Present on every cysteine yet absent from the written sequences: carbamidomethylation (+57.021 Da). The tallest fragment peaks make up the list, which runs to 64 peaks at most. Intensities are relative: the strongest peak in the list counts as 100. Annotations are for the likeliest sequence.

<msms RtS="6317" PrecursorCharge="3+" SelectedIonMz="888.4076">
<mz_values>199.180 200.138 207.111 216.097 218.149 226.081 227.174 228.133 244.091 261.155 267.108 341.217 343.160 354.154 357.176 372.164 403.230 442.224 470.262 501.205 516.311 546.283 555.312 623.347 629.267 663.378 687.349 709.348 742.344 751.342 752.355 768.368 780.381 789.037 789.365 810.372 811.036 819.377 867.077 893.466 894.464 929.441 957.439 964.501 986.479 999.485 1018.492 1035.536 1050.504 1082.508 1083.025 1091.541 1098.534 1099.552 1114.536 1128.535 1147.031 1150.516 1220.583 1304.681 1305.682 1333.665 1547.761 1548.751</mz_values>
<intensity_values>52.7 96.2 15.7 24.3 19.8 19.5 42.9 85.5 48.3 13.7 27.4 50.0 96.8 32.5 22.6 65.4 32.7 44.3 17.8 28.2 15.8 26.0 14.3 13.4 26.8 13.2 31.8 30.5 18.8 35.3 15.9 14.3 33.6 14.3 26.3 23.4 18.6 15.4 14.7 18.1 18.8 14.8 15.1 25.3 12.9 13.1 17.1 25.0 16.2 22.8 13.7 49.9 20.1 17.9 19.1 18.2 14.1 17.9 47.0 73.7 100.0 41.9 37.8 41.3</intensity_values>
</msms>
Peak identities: {"200.138": "y2-H2O+", "207.111": "a2+", "218.149": "y2+", "354.154": "b3-H2O+", "372.164": "b3+", "501.205": "b4+", "629.267": "b5+", "687.349": "y7-CH4SO+", "742.344": "b6+", "751.342": "y7+", "810.372": "b15-NH3++", "999.485": "b9+", "1150.516": "b10+"}
ID: AYHEQLSVAEITNASFEPASMM(+15.99)AK with a sodium ion in place of a proton (+21.982 Da); the site is not settled
Chance of being right: 20%
Lower-ranked matches: AYHEQLSVAEITNASFEPASM(+15.99)MAK and a sodium ion in place of a proton (+21.982 Da), position not fixed by the fragments (15%); another sequence or form (65%)
The site of the modification is ambiguous.

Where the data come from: The peptides result from digestion with trypsin. The mass spectrometer used for acquisition was Q Exactive.